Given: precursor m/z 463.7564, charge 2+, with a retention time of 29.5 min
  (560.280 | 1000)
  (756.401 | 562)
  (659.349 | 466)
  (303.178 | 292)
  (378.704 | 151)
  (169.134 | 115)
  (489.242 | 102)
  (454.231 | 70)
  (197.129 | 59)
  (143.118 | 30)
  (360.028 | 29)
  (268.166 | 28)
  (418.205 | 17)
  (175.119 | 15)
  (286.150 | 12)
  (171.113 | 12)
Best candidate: AVPVAADQR
Estimated probability: 99%
Modifications: none
Molecular formula: C39H67N13O13
Calculated monoisotopic mass: 925.4981 Da
Error: +0.1 ppm
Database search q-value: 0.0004
Protein: Tenascin-X (TNXB, P22105)
Protein positions: 3492-3500
Taxon: Homo sapiens
Measured neutral mass: 925.498 Da
Peak annotations: 175.119 = y1 | 303.178 = y2 | 418.205 = y3 | 489.242 = y4 | 560.280 = y5 | 659.349 = y6 | 756.401 = y7 | 378.704 = y7(2+) | 171.113 = b2 | 268.166 = b3 | 286.150 = y2-17 | 143.118 = a2 | 169.134 = internal VP-28 | 197.129 = internal VP | 454.231 = internal PVAAD

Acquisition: The sample derives from Homo sapiens. Sample details: clinical group: ovarian cancer metastasis; extract: ECM enrichment, urea solubilization, trypsin digest. Proteins were subjected to digestion with trypsin. Analysis was carried out on Q Exactive.